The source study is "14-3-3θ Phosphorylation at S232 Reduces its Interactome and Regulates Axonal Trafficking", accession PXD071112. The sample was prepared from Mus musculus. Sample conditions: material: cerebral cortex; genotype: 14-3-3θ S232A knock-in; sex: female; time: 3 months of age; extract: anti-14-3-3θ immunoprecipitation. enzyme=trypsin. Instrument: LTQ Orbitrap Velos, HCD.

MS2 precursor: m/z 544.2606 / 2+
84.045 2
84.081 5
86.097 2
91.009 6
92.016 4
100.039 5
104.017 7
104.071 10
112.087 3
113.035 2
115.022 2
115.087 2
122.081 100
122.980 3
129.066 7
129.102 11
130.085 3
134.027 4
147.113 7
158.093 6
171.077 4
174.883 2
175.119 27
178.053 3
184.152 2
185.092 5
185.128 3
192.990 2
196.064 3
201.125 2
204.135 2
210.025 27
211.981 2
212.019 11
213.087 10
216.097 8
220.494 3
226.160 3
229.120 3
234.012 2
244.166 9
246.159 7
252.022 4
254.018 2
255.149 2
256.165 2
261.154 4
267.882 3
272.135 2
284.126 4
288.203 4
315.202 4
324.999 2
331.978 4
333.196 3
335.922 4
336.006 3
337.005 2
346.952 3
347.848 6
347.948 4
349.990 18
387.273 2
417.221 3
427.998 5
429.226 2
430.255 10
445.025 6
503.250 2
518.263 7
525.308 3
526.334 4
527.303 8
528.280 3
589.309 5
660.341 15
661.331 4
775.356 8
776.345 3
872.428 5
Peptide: TNPDAATQNR
Confidence in the match: confident, 99%
Alternatives: none
Modifications: none; Formula: C42H70N16O18; Calculated mass: 1086.5054 Da; Matched intensity: 18%; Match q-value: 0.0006; Protein: Gamma-aminobutyric acid type B receptor subunit 2 (Gabbr2, Q80T41); Precursor neutral mass: 1086.507 Da
Explained peaks: y1 175.119, y6 660.341, b2 216.097, y7 775.356, y4 518.263, y1-17 158.093, y8 872.428, y5 589.309, y3 417.221, immonium R-17 112.087, y2-17 272.135, immonium Q-17 84.045